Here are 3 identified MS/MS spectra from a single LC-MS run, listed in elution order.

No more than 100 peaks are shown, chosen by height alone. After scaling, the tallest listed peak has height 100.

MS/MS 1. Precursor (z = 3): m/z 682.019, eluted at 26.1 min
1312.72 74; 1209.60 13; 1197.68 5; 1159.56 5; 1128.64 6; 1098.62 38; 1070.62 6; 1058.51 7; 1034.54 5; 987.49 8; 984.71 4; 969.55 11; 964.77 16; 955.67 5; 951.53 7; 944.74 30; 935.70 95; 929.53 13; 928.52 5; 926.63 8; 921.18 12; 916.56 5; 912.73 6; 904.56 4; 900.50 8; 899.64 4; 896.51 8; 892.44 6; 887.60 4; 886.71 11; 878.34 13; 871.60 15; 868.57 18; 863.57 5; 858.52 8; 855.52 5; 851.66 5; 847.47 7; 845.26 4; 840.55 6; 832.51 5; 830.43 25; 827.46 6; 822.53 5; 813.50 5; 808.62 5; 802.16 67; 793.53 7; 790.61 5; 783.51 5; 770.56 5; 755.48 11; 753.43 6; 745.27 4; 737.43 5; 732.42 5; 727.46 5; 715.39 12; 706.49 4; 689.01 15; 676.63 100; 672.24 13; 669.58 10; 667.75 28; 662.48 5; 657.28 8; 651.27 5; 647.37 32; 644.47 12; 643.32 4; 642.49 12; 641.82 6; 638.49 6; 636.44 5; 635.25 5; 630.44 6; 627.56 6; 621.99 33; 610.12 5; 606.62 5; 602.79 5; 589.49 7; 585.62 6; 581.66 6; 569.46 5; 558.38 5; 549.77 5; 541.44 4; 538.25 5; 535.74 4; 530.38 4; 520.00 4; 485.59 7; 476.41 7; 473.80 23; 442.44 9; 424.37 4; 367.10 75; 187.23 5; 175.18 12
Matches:
1. VSVRPESITEVDANTRDR: very strong, 99%
Mods: none
Bonds covered: 12 of 17
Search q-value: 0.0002
Peak labels: [(175.18, "y1+"), (187.23, "b2+"), (442.44, "b4+"), (473.80, "y8++"), (644.47, "y5-NH3+"), (657.28, "b12++"), (689.01, "y12++"), (715.39, "y6-NH3+"), (732.42, "y6+"), (737.43, "b7-H2O+"), (753.43, "y13++"), (755.48, "b7+"), (802.16, "y14++"), (830.43, "y7-NH3+"), (847.47, "y7+"), (868.57, "b8+"), (878.34, "b16++"), (926.63, "b17-H2O++"), (928.52, "y8-H2O+"), (929.53, "y16++ or y8-NH3+"), (935.70, "b17++"), (969.55, "b9+"), (1098.62, "b10+"), (1197.68, "b11+"), (1312.72, "b12+")]

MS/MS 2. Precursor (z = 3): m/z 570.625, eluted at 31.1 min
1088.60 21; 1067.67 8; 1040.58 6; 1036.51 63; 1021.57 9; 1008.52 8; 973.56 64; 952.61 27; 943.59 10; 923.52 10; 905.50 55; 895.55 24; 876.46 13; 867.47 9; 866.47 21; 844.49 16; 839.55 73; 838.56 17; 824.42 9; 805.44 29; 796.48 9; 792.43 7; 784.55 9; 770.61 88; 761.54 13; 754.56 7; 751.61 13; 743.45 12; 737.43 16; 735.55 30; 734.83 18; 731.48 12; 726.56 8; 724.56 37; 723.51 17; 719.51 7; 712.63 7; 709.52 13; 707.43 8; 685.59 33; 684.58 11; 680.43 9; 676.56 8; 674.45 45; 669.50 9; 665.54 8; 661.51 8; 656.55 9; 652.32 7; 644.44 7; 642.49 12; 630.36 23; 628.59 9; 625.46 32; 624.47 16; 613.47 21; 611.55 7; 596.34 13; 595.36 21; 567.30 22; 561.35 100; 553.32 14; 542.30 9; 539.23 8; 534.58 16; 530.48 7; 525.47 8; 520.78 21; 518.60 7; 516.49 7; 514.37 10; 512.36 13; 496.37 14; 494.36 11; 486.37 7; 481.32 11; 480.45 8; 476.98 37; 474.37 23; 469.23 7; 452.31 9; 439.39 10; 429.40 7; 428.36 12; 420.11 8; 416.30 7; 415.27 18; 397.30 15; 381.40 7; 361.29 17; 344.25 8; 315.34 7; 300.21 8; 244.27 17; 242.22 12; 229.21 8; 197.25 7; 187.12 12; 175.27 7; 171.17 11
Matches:
1. GIAVGSHDPAMISLADR: very strong, 99%
Mods: none
Bonds covered: 13 of 16
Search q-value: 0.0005
Peak labels: [(171.17, "b2+"), (175.27, "y1+"), (242.22, "b3+"), (344.25, "y3-NH3+"), (361.29, "y3+"), (474.37, "y4+"), (561.35, "y5+"), (613.47, "y11++"), (674.45, "y6+"), (685.59, "y13++"), (734.83, "y14++"), (737.43, "b8+"), (770.61, "y15++"), (805.44, "y7+"), (876.46, "y8+"), (905.50, "b10+"), (973.56, "y9+"), (1036.51, "b11+"), (1088.60, "y10+")]

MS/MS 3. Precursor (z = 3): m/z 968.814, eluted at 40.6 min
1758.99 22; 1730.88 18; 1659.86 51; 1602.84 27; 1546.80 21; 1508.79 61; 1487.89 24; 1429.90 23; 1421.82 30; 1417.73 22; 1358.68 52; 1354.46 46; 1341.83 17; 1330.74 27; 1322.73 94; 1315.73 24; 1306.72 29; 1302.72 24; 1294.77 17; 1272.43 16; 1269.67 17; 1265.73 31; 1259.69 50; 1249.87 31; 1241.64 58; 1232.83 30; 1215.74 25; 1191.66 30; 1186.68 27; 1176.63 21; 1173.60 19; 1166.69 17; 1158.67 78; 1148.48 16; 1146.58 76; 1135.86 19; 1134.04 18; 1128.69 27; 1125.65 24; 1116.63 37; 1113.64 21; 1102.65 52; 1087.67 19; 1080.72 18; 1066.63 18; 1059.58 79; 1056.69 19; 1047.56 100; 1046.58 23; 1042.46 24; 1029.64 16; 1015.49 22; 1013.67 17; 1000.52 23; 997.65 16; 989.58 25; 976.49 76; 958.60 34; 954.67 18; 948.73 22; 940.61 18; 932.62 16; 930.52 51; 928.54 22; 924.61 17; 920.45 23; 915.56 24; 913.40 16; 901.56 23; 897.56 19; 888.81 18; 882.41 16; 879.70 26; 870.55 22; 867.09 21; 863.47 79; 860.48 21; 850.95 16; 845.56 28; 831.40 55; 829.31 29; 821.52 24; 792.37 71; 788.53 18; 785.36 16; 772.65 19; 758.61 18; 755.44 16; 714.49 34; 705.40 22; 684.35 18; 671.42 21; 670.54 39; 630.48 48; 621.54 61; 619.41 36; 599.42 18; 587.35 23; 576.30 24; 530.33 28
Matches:
1. RLWYPDVEVTVEDGVVAIASENEDAK: very strong, 99%
Mods: none
Bonds covered: 17 of 25
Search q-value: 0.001
Peak labels: [(530.33, "b8++"), (576.30, "y5+"), (619.41, "b4+"), (630.48, "b10++"), (705.40, "y6+"), (792.37, "y7+"), (821.52, "b14-H2O++"), (831.40, "b6+"), (863.47, "y8+"), (930.52, "b7+"), (976.49, "y9+"), (1047.56, "y10+"), (1059.58, "b8+"), (1146.58, "y11+"), (1158.67, "b9+"), (1241.64, "b10-H2O+"), (1259.69, "b10+"), (1302.72, "y13+"), (1330.74, "a11+"), (1358.68, "b11+"), (1417.73, "y14+"), (1487.89, "b12+"), (1546.80, "y15+"), (1602.84, "b13+"), (1659.86, "b14+"), (1758.99, "b15+")]

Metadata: Sample conditions: run type: fraction series; organism: Candidatus Nanohaloarchaeum antarcticus with Halorubrum lacusprofundi (enrichment co-culture); material: cells (whole cell protein extract); extract: SDS-PAGE gel slice, in-gel trypsin digest; fraction: gel slice below 52 kDa. Digestion enzyme: trypsin. The peptides were measured on Orbitrap Fusion Lumos. The fragment scans are low resolution (about ±0.5 m/z).